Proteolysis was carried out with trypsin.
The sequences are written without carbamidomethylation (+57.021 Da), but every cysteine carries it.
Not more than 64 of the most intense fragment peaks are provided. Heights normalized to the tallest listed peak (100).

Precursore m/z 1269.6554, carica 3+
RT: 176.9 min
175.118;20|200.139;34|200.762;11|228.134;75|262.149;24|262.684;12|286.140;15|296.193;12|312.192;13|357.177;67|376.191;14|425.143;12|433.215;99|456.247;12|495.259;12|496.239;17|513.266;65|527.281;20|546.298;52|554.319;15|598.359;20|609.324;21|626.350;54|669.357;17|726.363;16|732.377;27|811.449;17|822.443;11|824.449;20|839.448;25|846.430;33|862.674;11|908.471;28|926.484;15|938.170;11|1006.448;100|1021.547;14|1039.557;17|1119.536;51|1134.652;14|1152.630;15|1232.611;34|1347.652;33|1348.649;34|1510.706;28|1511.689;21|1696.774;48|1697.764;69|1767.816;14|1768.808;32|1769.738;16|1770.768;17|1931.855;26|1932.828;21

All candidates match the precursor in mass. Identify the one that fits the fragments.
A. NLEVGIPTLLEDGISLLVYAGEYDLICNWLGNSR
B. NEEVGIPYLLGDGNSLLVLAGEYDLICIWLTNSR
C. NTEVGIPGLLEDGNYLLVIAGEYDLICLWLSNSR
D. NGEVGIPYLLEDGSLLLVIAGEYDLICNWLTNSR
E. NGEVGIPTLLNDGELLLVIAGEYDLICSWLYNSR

Candidate A, NLEVGIPTLLEDGISLLVYAGEYDLICNWLGNSR.

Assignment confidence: 99%
Annotated peaks:
175.118  y1
262.149  y2
376.191  y3
433.215  y4
546.298  y5
732.377  y6
846.430  y7
1006.448  y8
1119.536  y9
1232.611  y10
1347.652  y11
1510.706  y12
1696.774  y14
1767.816  y15
228.134  b2
357.177  b3
456.247  b4
513.266  b5
626.350  b6
824.449  b8
495.259  b5-H2O
496.239  b5-NH3
609.324  b6-NH3
200.139  a2
286.140  int(EVG)
312.192  int(IPT)
554.319  int(PTLLE)
1348.649  y11 iso1
1697.764  y14 iso1